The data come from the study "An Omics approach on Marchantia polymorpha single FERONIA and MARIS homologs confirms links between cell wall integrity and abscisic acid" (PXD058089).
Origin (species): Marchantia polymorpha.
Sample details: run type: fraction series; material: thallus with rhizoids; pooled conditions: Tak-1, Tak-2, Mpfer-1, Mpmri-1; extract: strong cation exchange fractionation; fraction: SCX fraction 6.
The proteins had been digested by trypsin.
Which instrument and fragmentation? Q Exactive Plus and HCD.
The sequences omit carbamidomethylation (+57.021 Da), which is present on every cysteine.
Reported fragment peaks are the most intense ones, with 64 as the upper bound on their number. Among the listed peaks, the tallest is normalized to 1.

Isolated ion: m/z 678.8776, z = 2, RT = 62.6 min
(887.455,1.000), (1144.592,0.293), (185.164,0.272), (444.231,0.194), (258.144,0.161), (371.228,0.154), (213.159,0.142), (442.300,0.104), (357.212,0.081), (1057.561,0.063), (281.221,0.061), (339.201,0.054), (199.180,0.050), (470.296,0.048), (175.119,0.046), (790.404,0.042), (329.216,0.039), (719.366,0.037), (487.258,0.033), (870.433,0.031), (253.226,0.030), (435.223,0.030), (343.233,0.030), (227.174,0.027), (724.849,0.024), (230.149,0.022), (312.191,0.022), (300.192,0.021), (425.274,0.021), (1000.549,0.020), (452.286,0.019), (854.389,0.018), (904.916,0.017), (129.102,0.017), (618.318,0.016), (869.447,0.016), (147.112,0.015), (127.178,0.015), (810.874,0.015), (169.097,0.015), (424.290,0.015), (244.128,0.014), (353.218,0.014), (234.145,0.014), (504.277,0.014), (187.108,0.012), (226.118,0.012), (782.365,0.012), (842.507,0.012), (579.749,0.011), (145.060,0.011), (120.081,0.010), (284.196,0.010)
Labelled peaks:
m/z 887.455: y8
m/z 1144.592: y11
m/z 185.164: a2
m/z 444.231: y8++
m/z 258.144: internal SGL
m/z 213.159: b2
m/z 442.300: a5
m/z 357.212: b4
m/z 1057.561: y10
m/z 339.201: b4-H2O
m/z 470.296: b5
m/z 175.119: y1
m/z 790.404: y7
m/z 329.216: a4
m/z 719.366: y6
m/z 870.433: y8-NH3
m/z 435.223: y8-H2O++
m/z 300.192: b3
m/z 1000.549: y9
m/z 452.286: b5-H2O
m/z 618.318: y5
m/z 869.447: y8-H2O
m/z 169.097: internal PA
m/z 244.128: internal VSG
m/z 504.277: y4
m/z 187.108: internal VS
m/z 226.118: internal VSG-H2O
m/z 145.060: internal SG
Proposed sequence: LVSGLPATNSIER
ID confidence: 0.99
Mods: none | Molecular formula: C58H101N17O20 | Mass error: -0.2 ppm | Share of listed intensity explained: 81% | Cleavages seen: 9 of 12 | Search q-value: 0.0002 | Protein: Coenzyme Q-binding protein COQ10 START domain-containing protein (AXG93_4697s1270, A0A176VNK8) | Organism: Marchantia polymorpha | Measured neutral mass: 1355.741 Da | Residues whose order the peaks leave open: L1-V2, S10-E12